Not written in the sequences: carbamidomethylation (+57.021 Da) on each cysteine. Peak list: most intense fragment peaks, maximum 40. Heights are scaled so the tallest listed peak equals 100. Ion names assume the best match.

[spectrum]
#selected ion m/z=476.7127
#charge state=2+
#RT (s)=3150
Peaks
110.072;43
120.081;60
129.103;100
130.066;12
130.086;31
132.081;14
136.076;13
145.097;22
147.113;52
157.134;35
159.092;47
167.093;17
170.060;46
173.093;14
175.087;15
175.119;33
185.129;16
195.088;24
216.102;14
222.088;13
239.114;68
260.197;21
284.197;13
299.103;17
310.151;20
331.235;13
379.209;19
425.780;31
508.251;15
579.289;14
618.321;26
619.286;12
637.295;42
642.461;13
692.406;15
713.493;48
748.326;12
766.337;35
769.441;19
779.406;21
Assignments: y1 175.12, y3 379.21, y4 508.25, y5 637.30, y6 766.34, y5-H2O 619.29, y6-H2O 748.33, imm. F 120.08, imm. W 159.09
Hits:
* WEEEGFR (prob. 99%)
Calculated mass: 951.4086 Da
Precursor error: +2.3 ppm
Explained intensity: 25%
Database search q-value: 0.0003
Source protein: UDP-N-acetylhexosamine pyrophosphorylase-like protein 1 (Uap1l1, Q3TW96)
Probably mixed in: THAVLVALK, charge 2, m/z 476.30; its peaks: y1 147.11, b2 239.11, y2 260.20, b3 310.15, y3 331.24, b7 692.41, y7 713.49

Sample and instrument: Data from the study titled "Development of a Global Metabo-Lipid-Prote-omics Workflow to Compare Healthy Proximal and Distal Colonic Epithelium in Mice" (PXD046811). The origin of the sample is Mus musculus. Recorded for this sample: genotype: wild type; health: healthy. Protease for the digest: trypsin. Run on Q Exactive HF-X, fragmented with HCD.